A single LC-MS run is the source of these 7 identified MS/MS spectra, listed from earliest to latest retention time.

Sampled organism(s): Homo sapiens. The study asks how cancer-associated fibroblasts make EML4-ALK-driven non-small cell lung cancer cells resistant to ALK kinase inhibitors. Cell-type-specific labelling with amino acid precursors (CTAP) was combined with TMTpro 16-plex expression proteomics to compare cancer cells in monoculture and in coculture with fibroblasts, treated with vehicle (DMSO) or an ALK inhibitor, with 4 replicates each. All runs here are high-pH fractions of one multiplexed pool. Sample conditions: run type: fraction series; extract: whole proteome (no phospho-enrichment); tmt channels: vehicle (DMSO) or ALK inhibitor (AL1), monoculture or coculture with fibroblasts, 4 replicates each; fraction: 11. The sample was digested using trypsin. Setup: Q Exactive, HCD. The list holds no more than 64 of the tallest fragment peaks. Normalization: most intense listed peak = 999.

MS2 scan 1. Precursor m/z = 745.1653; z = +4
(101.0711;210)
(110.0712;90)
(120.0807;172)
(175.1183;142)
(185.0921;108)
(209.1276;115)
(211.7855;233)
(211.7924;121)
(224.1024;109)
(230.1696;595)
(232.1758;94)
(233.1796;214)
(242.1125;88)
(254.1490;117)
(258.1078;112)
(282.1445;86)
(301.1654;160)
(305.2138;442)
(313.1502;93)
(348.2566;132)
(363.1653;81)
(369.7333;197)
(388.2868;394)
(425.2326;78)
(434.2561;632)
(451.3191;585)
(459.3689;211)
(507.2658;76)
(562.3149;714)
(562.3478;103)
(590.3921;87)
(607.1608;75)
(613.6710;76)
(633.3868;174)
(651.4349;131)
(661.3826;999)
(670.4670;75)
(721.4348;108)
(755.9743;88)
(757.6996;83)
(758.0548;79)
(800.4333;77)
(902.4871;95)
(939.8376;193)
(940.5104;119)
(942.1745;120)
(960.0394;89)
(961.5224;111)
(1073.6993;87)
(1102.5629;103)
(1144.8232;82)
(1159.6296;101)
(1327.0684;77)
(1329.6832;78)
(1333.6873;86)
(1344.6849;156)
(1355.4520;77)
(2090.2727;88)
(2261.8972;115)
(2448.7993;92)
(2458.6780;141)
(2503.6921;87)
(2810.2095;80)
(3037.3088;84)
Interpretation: [+304.2071]-EQVPSGAELERQQILQEMRK[+304.2071]
Conf.: 90%
Mass error: +0.3 ppm | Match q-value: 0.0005 | Taxon: Homo sapiens
Explained peaks:
- 451.3191: y1
- 369.7333: y3 2+
- 434.2561: b1
- 562.3149: b2
- 661.3826: b3
- 902.4871: b6
- 1102.5629: b8
- 1344.6849: b10
- 590.3921: y2-NH3
- 721.4348: y3-NH3
- 633.3868: a3
- 224.1024: PSG-H2O internal
- 242.1125: PSG internal
- 258.1078: GAE internal
- 313.1502: PSGA internal
- 101.0711: imm(Q)
- 305.2138: whole tag

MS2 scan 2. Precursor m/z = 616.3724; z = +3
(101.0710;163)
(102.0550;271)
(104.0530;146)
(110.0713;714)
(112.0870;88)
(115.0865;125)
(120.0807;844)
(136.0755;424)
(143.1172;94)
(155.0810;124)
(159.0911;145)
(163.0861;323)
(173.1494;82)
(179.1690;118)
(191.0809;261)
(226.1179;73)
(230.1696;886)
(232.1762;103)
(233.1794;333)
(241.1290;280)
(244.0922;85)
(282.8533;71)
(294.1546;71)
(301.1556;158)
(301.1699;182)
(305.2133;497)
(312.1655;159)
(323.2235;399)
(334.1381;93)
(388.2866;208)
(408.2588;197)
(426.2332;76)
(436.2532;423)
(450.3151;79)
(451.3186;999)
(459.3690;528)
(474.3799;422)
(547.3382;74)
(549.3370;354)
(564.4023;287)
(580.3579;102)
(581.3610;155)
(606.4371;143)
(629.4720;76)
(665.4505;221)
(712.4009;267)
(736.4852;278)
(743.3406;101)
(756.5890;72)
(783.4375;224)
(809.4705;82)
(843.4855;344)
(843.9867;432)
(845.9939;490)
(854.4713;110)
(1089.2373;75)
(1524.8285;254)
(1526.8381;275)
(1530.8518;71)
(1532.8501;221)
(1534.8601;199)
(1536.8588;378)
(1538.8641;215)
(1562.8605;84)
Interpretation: [+304.2071]-MLYAATRATLK[+304.2071]
Conf.: 99%
Mass error: -2.3 ppm | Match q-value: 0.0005 | Taxon: Homo sapiens
Explained peaks:
- 451.3186: y1
- 564.4023: y2
- 665.4505: y3
- 736.4852: y4
- 436.2532: b1
- 549.3370: b2
- 712.4009: b3
- 783.4375: b4
- 854.4713: b5
- 408.2588: a1
- 104.0530: imm(M)
- 112.0870: imm(R-NH3)
- 136.0755: imm(Y)
- 305.2133: whole tag

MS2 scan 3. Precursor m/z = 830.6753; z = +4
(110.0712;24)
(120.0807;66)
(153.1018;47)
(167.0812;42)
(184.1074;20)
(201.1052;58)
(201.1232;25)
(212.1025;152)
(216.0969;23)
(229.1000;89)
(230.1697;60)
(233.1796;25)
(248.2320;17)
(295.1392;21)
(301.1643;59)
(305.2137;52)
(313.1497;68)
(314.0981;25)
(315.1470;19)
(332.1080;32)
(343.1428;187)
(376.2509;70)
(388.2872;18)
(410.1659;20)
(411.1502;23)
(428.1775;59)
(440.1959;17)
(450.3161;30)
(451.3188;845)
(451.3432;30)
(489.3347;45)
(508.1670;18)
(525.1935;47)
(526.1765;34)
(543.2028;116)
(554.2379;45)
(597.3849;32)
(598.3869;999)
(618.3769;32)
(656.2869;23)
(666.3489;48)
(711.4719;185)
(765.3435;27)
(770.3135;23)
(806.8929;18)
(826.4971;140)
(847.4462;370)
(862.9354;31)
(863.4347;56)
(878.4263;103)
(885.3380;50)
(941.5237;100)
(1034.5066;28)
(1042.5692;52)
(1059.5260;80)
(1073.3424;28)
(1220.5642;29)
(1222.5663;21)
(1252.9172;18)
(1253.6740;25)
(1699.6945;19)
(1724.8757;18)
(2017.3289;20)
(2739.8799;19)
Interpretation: [+304.2071]-ALENDPDC[+57.0215]RHVIPMNPNTDDLFK[+304.2071]
Conf.: 99%
Mass error: +3.0 ppm | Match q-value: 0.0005 | Taxon: Homo sapiens
Explained peaks:
- 451.3188: y1
- 598.3869: y2
- 711.4719: y3
- 826.4971: y4
- 941.5237: y5
- 1042.5692: y6
- 1253.6740: y8
- 376.2509: b1
- 489.3347: b2
- 618.3769: b3
- 847.4462: b5
- 1059.5260: b7
- 1724.8757: b12
- 862.9354: b12 2+
- 184.1074: NP-CO internal
- 201.1052: PM-CO internal
- 212.1025: NP internal
- 216.0969: NT internal
- 229.1000: PM internal
- 295.1392: PNT-H2O internal
- 313.1497: PNT internal
- 314.0981: TDD-H2O internal
- 332.1080: TDD internal
- 343.1428: PMN internal
- 428.1775: PNTD internal
- 440.1959: PMNP internal
- 543.2028: PNTDD internal
- 554.2379: PMNPN internal
- 656.2869: PNTDDL internal
- 765.3435: PDC[+57.0215]RHV internal
- 110.0712: imm(H)
- 120.0807: imm(F)
- 305.2137: whole tag
- 863.4347: b12 2+ isotope

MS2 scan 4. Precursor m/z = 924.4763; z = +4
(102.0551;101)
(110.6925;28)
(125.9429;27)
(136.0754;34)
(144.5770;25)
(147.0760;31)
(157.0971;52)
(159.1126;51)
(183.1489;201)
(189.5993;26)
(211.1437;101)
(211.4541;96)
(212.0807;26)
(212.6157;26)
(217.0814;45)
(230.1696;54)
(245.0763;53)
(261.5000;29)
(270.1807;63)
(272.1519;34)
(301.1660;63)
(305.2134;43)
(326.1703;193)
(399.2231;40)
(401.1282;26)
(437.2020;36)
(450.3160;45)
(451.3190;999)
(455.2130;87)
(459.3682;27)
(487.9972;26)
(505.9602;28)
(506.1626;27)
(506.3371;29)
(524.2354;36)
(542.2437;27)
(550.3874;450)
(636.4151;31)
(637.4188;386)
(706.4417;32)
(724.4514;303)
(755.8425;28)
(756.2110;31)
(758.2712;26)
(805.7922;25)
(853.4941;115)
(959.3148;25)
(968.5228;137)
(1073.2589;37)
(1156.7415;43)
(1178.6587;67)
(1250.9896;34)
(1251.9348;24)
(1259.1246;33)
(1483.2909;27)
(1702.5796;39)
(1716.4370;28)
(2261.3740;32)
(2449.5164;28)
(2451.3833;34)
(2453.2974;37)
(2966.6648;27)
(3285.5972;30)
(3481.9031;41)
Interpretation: [+304.2071]-RLLQIIDRDGEEEEEEEEPLDESSVK[+304.2071]
Conf.: 90%
Mass error: +1.2 ppm | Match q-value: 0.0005 | Taxon: Homo sapiens
Explained peaks:
- 451.3190: y1
- 550.3874: y2
- 637.4188: y3
- 724.4514: y4
- 853.4941: y5
- 968.5228: y6
- 1178.6587: y8
- 1156.7415: b7
- 1259.1246: b18 2+
- 706.4417: y4-H2O
- 183.1489: PL-CO internal
- 211.1437: PL internal
- 217.0814: ES internal
- 245.0763: DE internal
- 326.1703: PLD internal
- 455.2130: EPLD internal
- 542.2437: PLDES internal
- 102.0551: imm(E)
- 305.2134: whole tag

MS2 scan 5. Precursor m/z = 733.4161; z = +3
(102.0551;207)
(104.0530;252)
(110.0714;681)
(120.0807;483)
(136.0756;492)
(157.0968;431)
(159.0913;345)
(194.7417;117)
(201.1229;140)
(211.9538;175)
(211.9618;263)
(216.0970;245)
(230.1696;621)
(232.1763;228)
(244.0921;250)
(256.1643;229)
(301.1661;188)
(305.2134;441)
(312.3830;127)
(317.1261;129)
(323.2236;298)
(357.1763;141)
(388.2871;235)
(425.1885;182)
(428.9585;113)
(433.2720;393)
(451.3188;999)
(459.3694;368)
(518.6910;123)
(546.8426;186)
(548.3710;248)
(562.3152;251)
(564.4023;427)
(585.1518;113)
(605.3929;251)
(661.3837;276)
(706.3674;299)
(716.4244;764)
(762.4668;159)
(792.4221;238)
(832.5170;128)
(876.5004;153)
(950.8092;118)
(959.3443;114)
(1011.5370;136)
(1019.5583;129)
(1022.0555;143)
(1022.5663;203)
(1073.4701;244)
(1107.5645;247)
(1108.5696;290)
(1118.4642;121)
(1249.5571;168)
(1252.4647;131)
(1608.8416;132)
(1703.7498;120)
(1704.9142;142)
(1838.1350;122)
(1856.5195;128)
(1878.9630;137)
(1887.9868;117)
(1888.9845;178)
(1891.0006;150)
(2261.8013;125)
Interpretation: [+304.2071]-QEVMISDLEERLK[+304.2071]
Conf.: 99%
Mass error: -0.4 ppm | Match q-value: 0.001 | Taxon: Homo sapiens
Explained peaks:
- 451.3188: y1
- 564.4023: y2
- 433.2720: b1
- 562.3152: b2
- 661.3837: b3
- 792.4221: b4
- 1107.5645: b7
- 832.5170: y4-NH3
- 102.0551: imm(E)
- 104.0530: imm(M)
- 305.2134: whole tag
- 1108.5696: b7 isotope

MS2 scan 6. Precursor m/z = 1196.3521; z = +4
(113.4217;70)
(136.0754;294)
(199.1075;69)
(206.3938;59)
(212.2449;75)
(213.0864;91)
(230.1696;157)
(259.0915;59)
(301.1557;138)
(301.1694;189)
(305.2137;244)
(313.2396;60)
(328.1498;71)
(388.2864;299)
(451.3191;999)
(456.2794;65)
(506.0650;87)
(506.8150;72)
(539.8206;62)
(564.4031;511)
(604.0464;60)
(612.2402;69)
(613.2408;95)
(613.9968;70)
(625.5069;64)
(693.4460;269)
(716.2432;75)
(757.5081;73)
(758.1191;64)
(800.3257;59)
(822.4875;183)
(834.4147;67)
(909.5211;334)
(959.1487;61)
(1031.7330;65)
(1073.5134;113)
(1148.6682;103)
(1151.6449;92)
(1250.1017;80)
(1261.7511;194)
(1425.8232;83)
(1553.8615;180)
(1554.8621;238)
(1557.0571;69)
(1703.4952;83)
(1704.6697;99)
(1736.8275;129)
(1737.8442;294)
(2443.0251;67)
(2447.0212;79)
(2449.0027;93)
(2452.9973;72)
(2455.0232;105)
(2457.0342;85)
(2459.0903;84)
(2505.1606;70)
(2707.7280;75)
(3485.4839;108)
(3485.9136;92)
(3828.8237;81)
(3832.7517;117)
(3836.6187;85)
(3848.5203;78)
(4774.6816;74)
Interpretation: [+304.2071]-RFEIINAIYEPTEEEC[+57.0215]EWK[+304.2071]PDEEDEISEELK[+304.2071]
Conf.: 90%
Mass error: +1.4 ppm | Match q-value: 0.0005 | Taxon: Homo sapiens
Explained peaks:
- 451.3191: y1
- 564.4031: y2
- 693.4460: y3
- 822.4875: y4
- 909.5211: y5
- 1151.6449: y7
- 1736.8275: y12
- 1148.6682: b7
- 1261.7511: b8
- 1553.8615: b10
- 328.1498: EPT internal
- 136.0754: imm(Y)
- 305.2137: whole tag
- 1554.8621: b10 isotope

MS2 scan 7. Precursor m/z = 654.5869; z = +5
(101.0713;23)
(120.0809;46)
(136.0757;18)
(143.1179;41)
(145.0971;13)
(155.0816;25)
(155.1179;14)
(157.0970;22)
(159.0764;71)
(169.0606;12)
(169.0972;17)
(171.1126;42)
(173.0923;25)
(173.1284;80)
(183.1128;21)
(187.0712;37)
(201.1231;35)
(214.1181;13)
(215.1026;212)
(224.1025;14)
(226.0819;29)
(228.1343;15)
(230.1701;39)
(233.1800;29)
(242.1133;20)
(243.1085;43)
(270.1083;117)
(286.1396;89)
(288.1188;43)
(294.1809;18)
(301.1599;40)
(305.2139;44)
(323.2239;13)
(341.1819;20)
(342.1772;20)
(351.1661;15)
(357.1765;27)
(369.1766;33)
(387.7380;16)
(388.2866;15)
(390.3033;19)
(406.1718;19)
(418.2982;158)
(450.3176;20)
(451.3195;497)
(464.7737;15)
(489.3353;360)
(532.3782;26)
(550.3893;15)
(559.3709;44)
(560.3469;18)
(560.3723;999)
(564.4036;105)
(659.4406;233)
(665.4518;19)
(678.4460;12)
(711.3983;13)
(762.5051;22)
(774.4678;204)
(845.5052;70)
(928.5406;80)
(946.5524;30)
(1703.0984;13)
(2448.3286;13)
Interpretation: [+304.2071]-LAAVDATVNQVLASRYGIRGFPTIK[+304.2071]
Conf.: 90%
Mass error: +0.9 ppm | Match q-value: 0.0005 | Taxon: Homo sapiens
Explained peaks:
- 451.3195: y1
- 564.4036: y2
- 665.4518: y3
- 762.5051: y4
- 418.2982: b1
- 489.3353: b2
- 560.3723: b3
- 659.4406: b4
- 774.4678: b5
- 845.5052: b6
- 946.5524: b7
- 928.5406: b7-H2O
- 390.3033: a1
- 532.3782: a3
- 143.1179: AV-CO internal
- 145.0971: AT-CO internal
- 155.0816: AT-H2O internal
- 159.0764: AS internal
- 171.1126: AV internal
- 173.0923: AT internal
- 173.1284: TV-CO internal
- 183.1128: TV-H2O internal
- 187.0712: DA internal
- 201.1231: TV internal
- 214.1181: VN internal
- 215.1026: VD internal
- 228.1343: QV internal
- 243.1085: NQ internal
- 270.1083: DAT-H2O internal
- 286.1396: AVD internal
- 288.1188: DAT internal
- 342.1772: VNQ internal
- 357.1765: AAVD internal
- 101.0713: imm(Q)
- 120.0809: imm(F)
- 136.0757: imm(Y)
- 305.2139: whole tag